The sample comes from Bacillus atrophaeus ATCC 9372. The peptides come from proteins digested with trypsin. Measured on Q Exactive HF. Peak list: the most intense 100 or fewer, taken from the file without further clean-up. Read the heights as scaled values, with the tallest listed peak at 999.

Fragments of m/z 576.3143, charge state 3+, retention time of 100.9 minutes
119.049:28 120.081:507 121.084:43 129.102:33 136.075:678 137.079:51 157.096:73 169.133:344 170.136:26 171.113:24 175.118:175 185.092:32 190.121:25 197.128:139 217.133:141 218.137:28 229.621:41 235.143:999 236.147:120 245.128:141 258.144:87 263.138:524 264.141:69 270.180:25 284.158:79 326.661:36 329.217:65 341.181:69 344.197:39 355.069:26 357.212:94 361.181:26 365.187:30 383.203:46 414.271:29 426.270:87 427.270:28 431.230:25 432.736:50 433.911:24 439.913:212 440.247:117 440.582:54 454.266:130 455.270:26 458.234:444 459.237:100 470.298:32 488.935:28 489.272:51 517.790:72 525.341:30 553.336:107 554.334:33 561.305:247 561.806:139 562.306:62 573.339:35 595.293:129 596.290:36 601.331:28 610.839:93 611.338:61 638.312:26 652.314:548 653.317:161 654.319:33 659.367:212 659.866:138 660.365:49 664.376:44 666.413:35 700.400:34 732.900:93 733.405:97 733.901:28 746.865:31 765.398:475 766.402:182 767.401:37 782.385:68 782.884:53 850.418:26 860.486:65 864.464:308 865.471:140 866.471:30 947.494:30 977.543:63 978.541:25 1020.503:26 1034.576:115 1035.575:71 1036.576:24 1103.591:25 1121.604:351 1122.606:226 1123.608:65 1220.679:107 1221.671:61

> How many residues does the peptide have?
Residues: 16.

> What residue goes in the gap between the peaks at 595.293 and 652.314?
Delta = 57.021; match: glycine (G) (residue mass 57.021).

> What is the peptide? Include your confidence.
YVFPVSGLVIGHPADR - confident

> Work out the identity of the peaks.
175.12: y1 +R | 361.18: y3 +AD | 458.23: y4 +P | 229.62: y4^2 | 595.29: y5 +H | 652.31: y6 +G | 326.66: y6^2 | 765.40: y7 +I | 383.20: y7^2 | 864.46: y8 +V | 432.74: y8^2 | 977.54: y9 +L | 1034.58: y10 +G | 517.79: y10^2 | 1121.60: y11 +S | 561.31: y11^2 | 1220.68: y12 +V | 610.84: y12^2 | 659.37: y13^2 +P | 439.91: y13^3 | 732.90: y14^2 +F | 488.94: y14^3 | 263.14: b2 +YV | 1103.59: y11-H2O | 245.13: b2-H2O | 235.14: a2 | 169.13: internal PV-CO | 171.11: internal GL | 197.13: internal PV | 258.14: internal SGL | 270.18: internal GLV | 284.16: internal PVS | 341.18: internal PVSG | 344.20: internal VFP | 357.21: internal VSGL | 431.23: internal FPVS | 454.27: internal PVSGL | 553.34: internal PVSGLV | 120.08: immonium F | 136.08: immonium Y | 121.08: immonium F M+1 | 137.08: immonium Y M+1 | 170.14: internal PV-CO M+1 | 236.15: a2 M+1 | 264.14: b2 M+1 | 440.25: y13^3 M+1 | 440.58: y13^3 M+2 | 455.27: internal PVSGL M+1 | 459.24: y4 M+1 | 554.33: internal PVSGLV M+1 | 561.81: y11^2 M+1 | 562.31: y11^2 M+2 | 596.29: y5 M+1 | 611.34: y12^2 M+1 | 653.32: y6 M+1 | 654.32: y6 M+2 | 659.87: y13^2 M+1 | 660.37: y13^2 M+2 | 733.41: y14^2 M+1 | 733.90: y14^2 M+2 | 766.40: y7 M+1 | 767.40: y7 M+2 | 865.47: y8 M+1 | 866.47: y8 M+2 | 978.54: y9 M+1 | 1035.58: y10 M+1 | 1036.58: y10 M+2 | 1122.61: y11 M+1 | 1123.61: y11 M+2